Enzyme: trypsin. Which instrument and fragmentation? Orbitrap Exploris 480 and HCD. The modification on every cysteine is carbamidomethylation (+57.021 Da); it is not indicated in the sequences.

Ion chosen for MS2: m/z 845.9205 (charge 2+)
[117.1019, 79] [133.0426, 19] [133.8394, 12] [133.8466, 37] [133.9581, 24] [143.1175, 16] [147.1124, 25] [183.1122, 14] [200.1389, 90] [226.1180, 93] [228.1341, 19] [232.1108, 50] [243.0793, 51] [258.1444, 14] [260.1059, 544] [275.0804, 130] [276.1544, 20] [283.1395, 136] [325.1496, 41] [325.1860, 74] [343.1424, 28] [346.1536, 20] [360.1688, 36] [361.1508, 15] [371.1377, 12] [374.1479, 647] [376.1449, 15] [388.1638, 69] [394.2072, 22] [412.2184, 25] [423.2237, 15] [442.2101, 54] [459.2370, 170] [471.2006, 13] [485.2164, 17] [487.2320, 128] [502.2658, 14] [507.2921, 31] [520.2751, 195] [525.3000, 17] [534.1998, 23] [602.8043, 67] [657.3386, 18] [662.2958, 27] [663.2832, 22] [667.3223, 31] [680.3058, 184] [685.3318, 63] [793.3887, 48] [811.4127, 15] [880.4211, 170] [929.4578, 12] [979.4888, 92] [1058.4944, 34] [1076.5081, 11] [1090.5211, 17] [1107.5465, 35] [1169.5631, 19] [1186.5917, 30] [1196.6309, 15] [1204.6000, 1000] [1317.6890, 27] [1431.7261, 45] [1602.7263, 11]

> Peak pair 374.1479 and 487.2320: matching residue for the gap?
Observed 113.0841, residue mass 113.0841, matched to leucine or isoleucine (L/I).

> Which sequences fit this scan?
* VCNIPQVSICPFQ[Deamidated]K (99%)

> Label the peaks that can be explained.
y1 147.1124
y2 276.1544
y3 423.2237
y4 520.2751
y5 680.3058
y6 793.3887
y7 880.4211
y8 979.4888
y9 1107.5465
y10 1204.6000
y10 2+ 602.8043
y11 1317.6890
y12 1431.7261
b2 260.1059
b3 374.1479
b4 487.2320
b7 811.4127
y2-H2O 258.1444
y4-H2O 502.2658
y5-NH3 663.2832
y9-NH3 1090.5211
y10-H2O 1186.5917
a2 232.1108
a3 346.1536
a4 459.2370
int NI-CO 200.1389
int PQ 226.1180
int NI 228.1341
int CN 275.0804
int NIP 325.1860
int SIC-H2O 343.1424
int SIC 361.1508
int CNI 388.1638
int PQVS 412.2184
int CNIP 485.2164
int PQVSI 525.3000
int CPFQ[Deamidated] 534.1998
int PQVSIC 685.3318
C(cam) immonium 133.0426